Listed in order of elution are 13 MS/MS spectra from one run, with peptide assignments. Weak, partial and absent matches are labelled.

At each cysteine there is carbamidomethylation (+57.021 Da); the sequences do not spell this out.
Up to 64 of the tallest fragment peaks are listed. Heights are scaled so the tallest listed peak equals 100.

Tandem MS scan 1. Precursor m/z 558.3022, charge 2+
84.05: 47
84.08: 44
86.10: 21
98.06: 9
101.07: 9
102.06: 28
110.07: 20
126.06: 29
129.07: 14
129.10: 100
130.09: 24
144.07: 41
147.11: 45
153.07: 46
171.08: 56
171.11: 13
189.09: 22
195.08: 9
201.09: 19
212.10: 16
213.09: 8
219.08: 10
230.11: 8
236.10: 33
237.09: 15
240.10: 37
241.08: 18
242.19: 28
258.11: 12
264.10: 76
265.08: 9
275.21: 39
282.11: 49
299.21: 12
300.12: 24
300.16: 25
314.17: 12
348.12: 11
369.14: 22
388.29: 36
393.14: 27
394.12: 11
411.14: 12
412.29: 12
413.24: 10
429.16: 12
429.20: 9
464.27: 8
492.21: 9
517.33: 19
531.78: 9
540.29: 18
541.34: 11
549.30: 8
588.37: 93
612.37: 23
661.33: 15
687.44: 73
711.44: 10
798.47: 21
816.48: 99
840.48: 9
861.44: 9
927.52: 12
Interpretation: (+42.01)-EQEVAELKK
Probability correct: 0.90
Mods: acetylation on the N-terminus
Calculated mass: 1114.5870 Da
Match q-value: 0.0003
Species: Mus musculus
Labelled peaks: 147.11 y1 +K; 275.21 y2 +K; 388.29 y3 +L; 517.33 y4 +E; 588.37 y5 +A; 687.44 y6 +V; 816.48 y7 +E; 300.12 b2 +(+42.01)-EQ; 429.16 b3 +E; 129.10 y1-H2O; 130.09 y1-NH3; 798.47 y7-H2O; 927.52 y8-NH3; 282.11 b2-H2O; 144.07 a1; 549.30 p-H2O++; 300.16 int EVA; 314.17 int AEL; 413.24 int VAEL; 84.05 immonium E-H2O; 84.08 immonium K-NH3; 86.10 immonium L/I; 101.07 immonium Q; 102.06 immonium E

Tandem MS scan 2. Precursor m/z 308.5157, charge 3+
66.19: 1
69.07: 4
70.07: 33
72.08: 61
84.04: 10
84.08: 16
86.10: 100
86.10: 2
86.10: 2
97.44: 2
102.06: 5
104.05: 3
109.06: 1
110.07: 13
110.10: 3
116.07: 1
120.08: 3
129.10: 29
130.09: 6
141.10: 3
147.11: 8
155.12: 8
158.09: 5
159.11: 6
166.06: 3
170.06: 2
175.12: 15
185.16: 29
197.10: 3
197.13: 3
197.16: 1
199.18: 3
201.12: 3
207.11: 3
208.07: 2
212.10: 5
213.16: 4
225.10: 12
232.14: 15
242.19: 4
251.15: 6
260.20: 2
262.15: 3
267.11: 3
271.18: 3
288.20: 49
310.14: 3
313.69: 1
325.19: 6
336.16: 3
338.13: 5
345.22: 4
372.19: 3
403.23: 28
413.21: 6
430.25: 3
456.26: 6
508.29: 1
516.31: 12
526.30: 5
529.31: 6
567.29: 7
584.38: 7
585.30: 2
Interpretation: KLPEE(-18.01)LGR
Probability correct: 0.60
Other contenders: KLPE(-18.01)ELGR [0.15]; none of these [0.25]
Too few site-determining ions to place the modification firmly.
Labelled peaks, assuming the first: 175.12 y1 +R; 232.14 y2 +G; 345.22 y3 +L; 456.26 y4 +E(-18.01); 585.30 y5 +E; 242.19 b2 +KL; 158.09 y1-NH3; 567.29 y5-H2O; 338.13 int PEE(-18.01); 70.07 immonium P; 84.04 immonium E-H2O; 84.08 immonium K-NH3; 86.10 immonium L/I; 102.06 immonium E

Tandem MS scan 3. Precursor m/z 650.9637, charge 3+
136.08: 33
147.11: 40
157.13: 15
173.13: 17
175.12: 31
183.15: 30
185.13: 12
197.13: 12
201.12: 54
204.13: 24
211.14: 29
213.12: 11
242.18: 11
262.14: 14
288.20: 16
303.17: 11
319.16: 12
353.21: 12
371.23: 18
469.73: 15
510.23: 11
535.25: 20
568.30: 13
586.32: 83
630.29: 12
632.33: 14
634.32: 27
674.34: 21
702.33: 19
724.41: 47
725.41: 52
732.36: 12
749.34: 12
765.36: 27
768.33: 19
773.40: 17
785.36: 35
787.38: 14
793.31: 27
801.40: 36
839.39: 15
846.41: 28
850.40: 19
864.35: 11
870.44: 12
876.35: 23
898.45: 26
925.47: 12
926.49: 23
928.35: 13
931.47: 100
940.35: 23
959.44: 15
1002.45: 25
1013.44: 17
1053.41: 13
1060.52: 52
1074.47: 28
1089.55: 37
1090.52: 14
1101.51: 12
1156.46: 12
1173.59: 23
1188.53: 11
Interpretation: no reliable match

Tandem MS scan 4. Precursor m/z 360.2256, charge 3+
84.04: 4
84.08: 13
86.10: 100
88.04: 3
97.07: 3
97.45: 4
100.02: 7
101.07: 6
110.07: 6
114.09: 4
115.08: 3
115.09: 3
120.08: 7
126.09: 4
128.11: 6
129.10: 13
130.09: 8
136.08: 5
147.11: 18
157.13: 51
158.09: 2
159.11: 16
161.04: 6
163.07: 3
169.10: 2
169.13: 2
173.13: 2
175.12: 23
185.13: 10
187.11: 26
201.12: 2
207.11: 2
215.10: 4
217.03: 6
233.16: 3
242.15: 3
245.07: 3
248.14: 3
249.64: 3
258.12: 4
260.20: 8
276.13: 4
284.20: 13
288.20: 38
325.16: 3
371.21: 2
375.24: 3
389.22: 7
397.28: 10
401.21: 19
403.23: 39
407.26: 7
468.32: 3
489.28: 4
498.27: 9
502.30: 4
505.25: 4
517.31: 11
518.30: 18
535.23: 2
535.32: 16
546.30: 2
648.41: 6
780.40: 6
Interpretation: (+42.01)-IKIIAPPER
Probability correct: 0.80
Other contenders: IK(+42.01)IIAPPER [0.10]
Too few site-determining ions to place the modification firmly.
Labelled peaks, assuming the first: 175.12 y1 +R; 401.21 y3 +PE; 498.27 y4 +P; 249.64 y4++; 284.20 b2 +(+42.01)-IK; 397.28 b3 +I; 158.09 y1-NH3; 128.11 a1; 84.04 immonium E-H2O; 84.08 immonium K-NH3; 86.10 immonium L/I

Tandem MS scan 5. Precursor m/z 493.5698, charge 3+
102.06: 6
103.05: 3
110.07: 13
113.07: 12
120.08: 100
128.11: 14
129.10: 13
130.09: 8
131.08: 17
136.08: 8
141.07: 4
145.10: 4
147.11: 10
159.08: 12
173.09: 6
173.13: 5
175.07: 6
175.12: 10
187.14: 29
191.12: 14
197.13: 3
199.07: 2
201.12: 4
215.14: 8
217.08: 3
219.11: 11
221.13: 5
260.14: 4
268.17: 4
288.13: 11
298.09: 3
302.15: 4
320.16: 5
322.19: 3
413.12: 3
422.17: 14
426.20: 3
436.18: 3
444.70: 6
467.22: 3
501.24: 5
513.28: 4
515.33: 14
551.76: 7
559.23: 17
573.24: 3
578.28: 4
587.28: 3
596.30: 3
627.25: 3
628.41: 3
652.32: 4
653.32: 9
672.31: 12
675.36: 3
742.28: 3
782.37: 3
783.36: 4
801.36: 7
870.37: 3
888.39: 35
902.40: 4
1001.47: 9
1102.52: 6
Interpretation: no reliable match

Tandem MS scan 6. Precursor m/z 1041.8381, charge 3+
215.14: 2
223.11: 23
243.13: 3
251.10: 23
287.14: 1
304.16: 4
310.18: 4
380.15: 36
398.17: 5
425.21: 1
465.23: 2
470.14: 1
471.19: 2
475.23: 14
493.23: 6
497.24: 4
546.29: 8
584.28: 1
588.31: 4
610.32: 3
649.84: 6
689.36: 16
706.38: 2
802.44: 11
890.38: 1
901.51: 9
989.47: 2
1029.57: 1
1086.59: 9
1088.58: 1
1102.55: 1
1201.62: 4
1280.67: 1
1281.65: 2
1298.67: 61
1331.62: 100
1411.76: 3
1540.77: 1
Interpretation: EMVTAAASSSLERSYELPDGQVITIGNER
Probability correct: 0.90
Mods: none
Calculated mass: 3122.5190 Da
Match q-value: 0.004
Species: Mus musculus
Labelled peaks: 304.16 y2 +ER; 475.23 y4 +GN; 588.31 y5 +I; 689.36 y6 +T; 802.44 y7 +I; 901.51 y8 +V; 1029.57 y9 +Q; 1086.59 y10 +G; 1201.62 y11 +D; 1298.67 y12 +P; 649.84 y12++; 1411.76 y13 +L; 706.38 y13++; 287.14 y2-NH3; 1280.67 y12-H2O; 1281.65 y12-NH3; 380.15 int SYE; 398.17 int PDGQ; 493.23 int SYEL; 497.24 int PDGQV; 610.32 int PDGQVI

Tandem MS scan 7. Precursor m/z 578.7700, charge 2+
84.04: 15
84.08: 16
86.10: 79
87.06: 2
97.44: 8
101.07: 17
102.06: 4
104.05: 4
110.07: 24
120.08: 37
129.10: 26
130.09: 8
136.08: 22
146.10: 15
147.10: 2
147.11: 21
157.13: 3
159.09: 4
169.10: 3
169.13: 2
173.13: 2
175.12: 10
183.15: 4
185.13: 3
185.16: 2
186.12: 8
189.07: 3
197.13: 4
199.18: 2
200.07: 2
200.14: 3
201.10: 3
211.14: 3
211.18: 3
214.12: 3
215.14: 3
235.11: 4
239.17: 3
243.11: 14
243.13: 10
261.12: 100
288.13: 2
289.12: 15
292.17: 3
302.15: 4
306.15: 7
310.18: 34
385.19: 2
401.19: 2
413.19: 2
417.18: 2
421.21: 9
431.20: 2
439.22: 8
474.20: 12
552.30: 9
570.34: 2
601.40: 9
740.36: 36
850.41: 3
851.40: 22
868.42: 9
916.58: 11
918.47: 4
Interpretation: (+26.02)-DFQGMLEYK
Probability correct: 0.90
Mods: an acetaldehyde adduct on the N-terminus
Calculated mass: 1155.5270 Da
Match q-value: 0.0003
Species: Mus musculus
Labelled peaks: 147.11 y1 +K; 310.18 y2 +Y; 439.22 y3 +E; 552.30 y4 +L; 740.36 y6 +GM; 868.42 y7 +Q; 289.12 b2 +(+26.02)-DF; 417.18 b3 +Q; 474.20 b4 +G; 129.10 y1-H2O; 130.09 y1-NH3; 292.17 y2-H2O; 421.21 y3-H2O; 850.41 y7-H2O; 851.40 y7-NH3; 261.12 a2; 189.07 int GM; 215.14 int LE-CO; 243.13 int LE; 302.15 int GML; 431.20 int GMLE; 84.04 immonium E-H2O; 84.08 immonium K-NH3; 86.10 immonium L/I; 101.07 immonium Q; 102.06 immonium E; 104.05 immonium M; 120.08 immonium F; 136.08 immonium Y

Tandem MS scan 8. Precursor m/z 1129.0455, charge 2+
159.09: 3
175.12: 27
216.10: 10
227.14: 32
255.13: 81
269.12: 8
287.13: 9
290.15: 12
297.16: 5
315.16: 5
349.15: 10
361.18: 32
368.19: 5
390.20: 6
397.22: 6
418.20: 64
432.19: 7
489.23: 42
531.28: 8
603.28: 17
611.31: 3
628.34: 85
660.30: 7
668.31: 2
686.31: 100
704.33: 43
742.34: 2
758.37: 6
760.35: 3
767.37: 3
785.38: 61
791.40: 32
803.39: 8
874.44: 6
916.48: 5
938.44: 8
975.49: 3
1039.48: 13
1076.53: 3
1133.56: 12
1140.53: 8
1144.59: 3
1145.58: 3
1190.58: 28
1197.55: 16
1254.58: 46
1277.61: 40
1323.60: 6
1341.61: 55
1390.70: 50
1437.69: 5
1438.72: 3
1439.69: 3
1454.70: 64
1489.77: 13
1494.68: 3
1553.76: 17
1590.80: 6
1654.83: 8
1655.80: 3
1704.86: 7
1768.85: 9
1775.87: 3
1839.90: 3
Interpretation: (+26.02)-DLYANTVLSGGTTM(+15.99)YPGIADR
Probability correct: 0.45
Other contenders: (+26.02)-DLYANTVLSGGTTM(+15.99)YPGLADR [0.45]
These differ only by I and L, which have the same mass.
Labelled peaks, assuming the first: 175.12 y1 +R; 290.15 y2 +D; 361.18 y3 +A; 531.28 y5 +GI; 628.34 y6 +P; 791.40 y7 +Y; 938.44 y8 +M(+15.99); 1039.48 y9 +T; 1140.53 y10 +T; 1197.55 y11 +G; 1254.58 y12 +G; 1341.61 y13 +S; 1454.70 y14 +L; 1553.76 y15 +V; 1768.85 y17 +NT; 1839.90 y18 +A; 255.13 b2 +(+26.02)-DL; 418.20 b3 +Y; 489.23 b4 +A; 603.28 b5 +N; 704.33 b6 +T; 803.39 b7 +V; 916.48 b8 +L; 611.31 y6-NH3; 874.44 y8-CH4SO; 975.49 y9-CH4SO; 1076.53 y10-CH4SO; 1133.56 y11-CH4SO; 1190.58 y12-CH4SO; 1277.61 y13-CH4SO; 1323.60 y13-H2O; 1390.70 y14-CH4SO; 1489.77 y15-CH4SO; 1590.80 y16-CH4SO; 1704.86 y17-CH4SO; 686.31 b6-H2O; 785.38 b7-H2O; 227.14 a2; 390.20 a3; 216.10 int NT; 269.12 int ANT-H2O; 287.13 int ANT; 297.16 int NTV-H2O; 315.16 int NTV; 349.15 int YAN

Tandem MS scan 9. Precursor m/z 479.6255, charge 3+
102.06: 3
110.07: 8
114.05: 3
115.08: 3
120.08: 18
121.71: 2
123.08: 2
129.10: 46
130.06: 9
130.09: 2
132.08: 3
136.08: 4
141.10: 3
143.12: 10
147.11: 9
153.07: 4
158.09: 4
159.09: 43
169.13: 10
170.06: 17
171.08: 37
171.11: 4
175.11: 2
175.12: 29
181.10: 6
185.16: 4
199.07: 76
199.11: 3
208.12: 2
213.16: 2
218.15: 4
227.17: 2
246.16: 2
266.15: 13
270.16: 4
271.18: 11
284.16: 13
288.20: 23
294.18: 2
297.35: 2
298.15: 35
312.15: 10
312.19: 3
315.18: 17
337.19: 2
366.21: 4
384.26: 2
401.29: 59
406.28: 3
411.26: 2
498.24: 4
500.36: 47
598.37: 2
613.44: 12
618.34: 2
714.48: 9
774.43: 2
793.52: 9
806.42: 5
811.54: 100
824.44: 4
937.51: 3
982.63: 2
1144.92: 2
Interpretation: (+26.02)-DGIWKPTLVILR
Probability correct: 0.85
Other contenders: none of these [0.15]
Mods: an acetaldehyde adduct on the N-terminus
Calculated mass: 1435.8551 Da
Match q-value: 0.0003
Labelled peaks: 175.12 y1 +R; 288.20 y2 +L; 401.29 y3 +I; 500.36 y4 +V; 613.44 y5 +L; 714.48 y6 +T; 811.54 y7 +P; 406.28 y7++; 199.07 b2 +(+26.02)-DG; 312.15 b3 +I; 498.24 b4 +W; 824.44 b7 +KPT; 937.51 b8 +L; 158.09 y1-NH3; 271.18 y2-NH3; 384.26 y3-NH3; 793.52 y7-H2O; 806.42 b7-H2O; 114.05 a1; 171.08 a2; 284.16 a3; 143.12 int GI-CO; 171.11 int GI; 181.10 int PT-H2O; 185.16 int LV-CO; 199.11 int PT; 213.16 int LV; 227.17 int IL; 312.19 int PTL; 315.18 int WK; 411.26 int PTLV; 159.09 immonium W

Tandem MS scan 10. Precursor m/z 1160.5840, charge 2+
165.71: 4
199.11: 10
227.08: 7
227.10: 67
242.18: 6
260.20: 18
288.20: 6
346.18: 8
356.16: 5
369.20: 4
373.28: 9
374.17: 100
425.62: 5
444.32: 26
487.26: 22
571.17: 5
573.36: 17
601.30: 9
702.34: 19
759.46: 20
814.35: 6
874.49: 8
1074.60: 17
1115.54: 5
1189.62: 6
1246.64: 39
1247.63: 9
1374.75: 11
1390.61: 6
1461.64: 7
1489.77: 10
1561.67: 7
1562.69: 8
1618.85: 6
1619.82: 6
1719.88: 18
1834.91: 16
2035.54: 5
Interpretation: (+26.02)-EAFLNTEDKGDSLDSVEALIK
Probability correct: 0.90
Mods: an acetaldehyde adduct on the N-terminus
Calculated mass: 2319.1482 Da
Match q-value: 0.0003
Species: Mus musculus
Labelled peaks: 260.20 y2 +IK; 373.28 y3 +L; 444.32 y4 +A; 573.36 y5 +E; 759.46 y7 +SV; 874.49 y8 +D; 1074.60 y10 +SL; 1189.62 y11 +D; 1246.64 y12 +G; 1374.75 y13 +K; 1489.77 y14 +D; 1719.88 y16 +TE; 227.10 b2 +(+26.02)-EA; 374.17 b3 +F; 487.26 b4 +L; 601.30 b5 +N; 702.34 b6 +T; 242.18 y2-H2O; 356.16 b3-H2O; 199.11 a2; 346.18 a3

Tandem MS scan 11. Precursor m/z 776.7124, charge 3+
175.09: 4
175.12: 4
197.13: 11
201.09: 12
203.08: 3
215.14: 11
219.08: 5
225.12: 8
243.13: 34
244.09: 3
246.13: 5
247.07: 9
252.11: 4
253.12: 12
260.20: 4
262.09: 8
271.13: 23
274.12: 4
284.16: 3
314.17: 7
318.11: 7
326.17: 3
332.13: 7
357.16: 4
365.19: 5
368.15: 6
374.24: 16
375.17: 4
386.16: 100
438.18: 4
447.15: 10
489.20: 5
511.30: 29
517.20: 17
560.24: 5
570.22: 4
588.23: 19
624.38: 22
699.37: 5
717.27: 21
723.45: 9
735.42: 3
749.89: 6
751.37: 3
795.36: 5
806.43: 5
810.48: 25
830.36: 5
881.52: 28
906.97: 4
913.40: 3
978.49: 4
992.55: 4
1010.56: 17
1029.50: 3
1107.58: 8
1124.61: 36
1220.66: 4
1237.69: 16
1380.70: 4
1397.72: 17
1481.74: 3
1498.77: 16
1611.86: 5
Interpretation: (+42.01)-VEDMAELTCLNEASVLHNLK
Probability correct: 0.90
Mods: acetylation on the N-terminus
Calculated mass: 2327.1137 Da
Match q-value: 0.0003
Labelled peaks: 260.20 y2 +LK; 374.24 y3 +N; 511.30 y4 +H; 624.38 y5 +L; 723.45 y6 +V; 810.48 y7 +S; 881.52 y8 +A; 1010.56 y9 +E; 1124.61 y10 +N; 1237.69 y11 +L; 1397.72 y12 +C; 699.37 y12++; 1498.77 y13 +T; 749.89 y13++; 1611.86 y14 +L; 806.43 y14++; 1029.50 y18++; 271.13 b2 +(+42.01)-VE; 386.16 b3 +D; 517.20 b4 +M; 588.23 b5 +A; 717.27 b6 +E; 830.36 b7 +L; 992.55 y9-H2O; 1107.58 y10-NH3; 1220.66 y11-NH3; 1380.70 y12-NH3; 1481.74 y13-NH3; 253.12 b2-H2O; 368.15 b3-H2O; 913.40 b8-H2O; 243.13 a2; 489.20 a4; 560.24 a5; 197.13 int LT-H2O; 201.09 int AE; 203.08 int MA; 215.14 int LT; 219.08 int DM-CO; 244.09 int NE; 246.13 int CL-CO; 247.07 int DM; 252.11 int HN; 262.09 int TC; 274.12 int CL; 314.17 int AEL; 318.11 int DMA; 332.13 int MAE; 357.16 int LTC-H2O; 365.19 int LHN; 375.17 int LTC; 447.15 int EDMA

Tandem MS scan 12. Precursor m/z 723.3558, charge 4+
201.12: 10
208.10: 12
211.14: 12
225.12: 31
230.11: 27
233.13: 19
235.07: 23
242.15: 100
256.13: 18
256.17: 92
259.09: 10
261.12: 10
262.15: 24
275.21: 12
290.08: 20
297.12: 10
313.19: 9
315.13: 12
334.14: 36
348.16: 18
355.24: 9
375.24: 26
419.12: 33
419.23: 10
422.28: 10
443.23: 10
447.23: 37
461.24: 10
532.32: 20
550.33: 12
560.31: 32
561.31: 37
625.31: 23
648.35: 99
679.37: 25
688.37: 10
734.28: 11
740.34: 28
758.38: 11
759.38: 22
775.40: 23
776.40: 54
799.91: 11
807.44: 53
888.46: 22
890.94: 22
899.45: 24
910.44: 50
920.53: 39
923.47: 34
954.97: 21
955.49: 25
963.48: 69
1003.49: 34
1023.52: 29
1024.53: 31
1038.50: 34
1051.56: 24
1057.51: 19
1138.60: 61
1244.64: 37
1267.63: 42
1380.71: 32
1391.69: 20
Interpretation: VSM(+15.99)ILQSPAFCEELESMIQEQFKK selected as M+2
Probability correct: 0.99
Mods: oxidation on M3
Calculated mass: 2887.3806 Da
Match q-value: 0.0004
Species: Mus musculus
Labelled peaks: 275.21 y2 +KK; 422.28 y3 +F; 550.33 y4 +Q; 679.37 y5 +E; 807.44 y6 +Q; 920.53 y7 +I; 1051.56 y8 +M; 1138.60 y9 +S; 1267.63 y10 +E; 1380.71 y11 +L; 1057.51 y17++; 334.14 b3 +VSM(+15.99); 447.23 b4 +I; 560.31 b5 +L; 688.37 b6 +Q; 775.40 b7 +S; 625.31 y10-H2O++; 758.38 b7-NH3; 419.23 a4; 532.32 a5; 256.13 int SPA; 348.16 int SM(+15.99)I; 355.24 int ILQ; 419.12 int CEE; 461.24 int SM(+15.99)IL; 734.28 int PAFCEE; 561.31 b5 isotope; 759.38 b7-NH3 isotope; 776.40 b7 isotope

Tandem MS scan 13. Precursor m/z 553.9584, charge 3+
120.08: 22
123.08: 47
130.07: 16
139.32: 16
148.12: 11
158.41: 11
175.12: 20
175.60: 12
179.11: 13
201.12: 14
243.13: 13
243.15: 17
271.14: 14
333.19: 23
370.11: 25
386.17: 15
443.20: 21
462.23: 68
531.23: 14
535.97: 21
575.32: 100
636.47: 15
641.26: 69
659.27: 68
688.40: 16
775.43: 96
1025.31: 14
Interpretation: (+26.02)-LMDGSEILSLLESAR
Probability correct: 0.90
Mods: an acetaldehyde adduct on the N-terminus
Calculated mass: 1658.8549 Da
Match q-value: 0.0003
Species: Mus musculus
Labelled peaks: 175.12 y1 +R; 333.19 y3 +SA; 462.23 y4 +E; 575.32 y5 +L; 688.40 y6 +L; 775.43 y7 +S; 271.14 b2 +(+26.02)-LM; 386.17 b3 +D; 443.20 b4 +G; 659.27 b6 +SE; 641.26 b6-H2O; 243.15 a2; 201.12 int LS

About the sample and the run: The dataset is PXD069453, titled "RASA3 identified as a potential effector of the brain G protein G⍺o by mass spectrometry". The biological source of the sample is Mus musculus. The study asks whether activated Gαo directly binds effector proteins in the brain. Gαo complexes were immunopurified from mouse brain lysates pretreated with GDP or GTPγS, with control IgG immunoprecipitations as negative controls, in triplicate, and analysed by LC-MS/MS to find proteins enriched with active Gαo. Sample conditions: material: whole brain lysate immunoprecipitate; treatment: control IgG IP; extract: gel plug in-gel tryptic digest. Digestion of the proteins employed trypsin. Spectra were recorded on Q Exactive Plus using HCD fragmentation.